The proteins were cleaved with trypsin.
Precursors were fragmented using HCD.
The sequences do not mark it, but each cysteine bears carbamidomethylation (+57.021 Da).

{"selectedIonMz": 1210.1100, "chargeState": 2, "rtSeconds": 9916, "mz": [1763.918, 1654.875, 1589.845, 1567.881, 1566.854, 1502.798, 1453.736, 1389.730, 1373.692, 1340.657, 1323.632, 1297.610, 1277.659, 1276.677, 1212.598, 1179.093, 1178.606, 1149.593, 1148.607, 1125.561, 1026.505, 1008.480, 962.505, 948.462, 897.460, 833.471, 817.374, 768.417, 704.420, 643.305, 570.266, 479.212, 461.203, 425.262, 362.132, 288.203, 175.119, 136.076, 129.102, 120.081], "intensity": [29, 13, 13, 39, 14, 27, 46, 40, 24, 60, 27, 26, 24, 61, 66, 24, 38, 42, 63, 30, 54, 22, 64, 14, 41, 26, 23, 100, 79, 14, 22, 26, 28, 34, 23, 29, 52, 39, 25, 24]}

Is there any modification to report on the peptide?
Yes, the peptide has oxidation on M17.

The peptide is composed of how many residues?
It contains 21 residues.

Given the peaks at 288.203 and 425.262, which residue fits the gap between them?
The two peaks differ by 137.059; this matches histidine (H), residue mass 137.059.

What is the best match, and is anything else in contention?
VDYTLSSSLLQSVEEPM(ox)VHLR [high, 99%]

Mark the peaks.
136.076 [immonium Y], 175.119 [y1], 288.203 [y2], 425.262 [y3], 461.203 [b4-H2O], 479.212 [b4], 704.420 [y6-CH4SO], 768.417 [y6], 897.460 [y7], 948.462 [b9-H2O], 962.505 [y17-NH3^2], 1008.480 [y8-H2O], 1026.505 [y8], 1125.561 [y9], 1148.607 [y10-CH4SO], 1212.598 [y10], 1323.632 [y11-NH3], 1340.657 [y11], 1453.736 [y12], 1763.918 [y16-CH4SO]

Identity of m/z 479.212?
The peak at m/z 479.212 is b4: the first 4 residues (VDYT), charge 1+.

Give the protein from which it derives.
COMM domain-containing protein 4 (COMMD4, Q9H0A8), residues 138 to 158.

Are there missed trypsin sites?
None.

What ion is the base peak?
The identity of the m/z 768.417 peak is y6: the last 6 residues (PMVHLR), charge 1+.